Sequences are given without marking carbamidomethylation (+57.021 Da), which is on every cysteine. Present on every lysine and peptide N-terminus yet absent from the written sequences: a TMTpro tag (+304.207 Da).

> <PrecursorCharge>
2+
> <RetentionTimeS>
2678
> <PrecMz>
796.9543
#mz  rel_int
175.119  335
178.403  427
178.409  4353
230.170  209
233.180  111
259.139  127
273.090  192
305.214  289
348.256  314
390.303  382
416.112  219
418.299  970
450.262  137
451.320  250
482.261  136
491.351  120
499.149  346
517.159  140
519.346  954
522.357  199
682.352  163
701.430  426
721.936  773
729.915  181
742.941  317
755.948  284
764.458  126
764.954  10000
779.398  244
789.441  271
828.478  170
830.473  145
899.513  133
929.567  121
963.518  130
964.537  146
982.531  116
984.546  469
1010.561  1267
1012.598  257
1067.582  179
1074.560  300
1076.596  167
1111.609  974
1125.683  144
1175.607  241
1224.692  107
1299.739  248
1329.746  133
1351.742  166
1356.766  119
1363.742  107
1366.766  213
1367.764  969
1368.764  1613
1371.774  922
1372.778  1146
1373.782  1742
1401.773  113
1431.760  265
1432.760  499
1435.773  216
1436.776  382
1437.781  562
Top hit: LTPM[+15.9949]EALLQTR
ID confidence: 90%
Modified residues: oxidation on M4
Explained intensity: 47%
Measured neutral mass: 1591.894 Da
Residues whose order the peaks leave open: P3-M4, L8-T10
Marked peaks:
764.954 parent-CH4SO++
1010.561 y9-CH4SO+
1111.609 y10-CH4SO+
418.299 b1+
519.346 b2+
701.430 y6+
390.303 a1+
175.119 y1+
1074.560 y9+
305.214 cleaved tag
1012.598 b7-CH4SO+
1299.739 b9-H2O+
1175.607 y10+
828.478 b5-CH4SO+
1076.596 b7+
830.473 y7+
1125.683 b8-CH4SO+
899.513 b6-CH4SO+
963.518 b6+
259.139 y2-NH3+
491.351 a2+

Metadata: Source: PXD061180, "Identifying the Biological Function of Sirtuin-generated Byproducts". The sample is from Homo sapiens. The sample: strain: HCT116; material: cell lysate; extract: soluble fraction after 48-58 °C heat gradient; multiplexed treatments: water control, O-acetyl-ADP-ribose, ADP-ribose, nicotinamide, NAD, AMP (1 mM each). Digestion enzyme: trypsin. Instrument used: Orbitrap Fusion Lumos. Fragmentation used: HCD.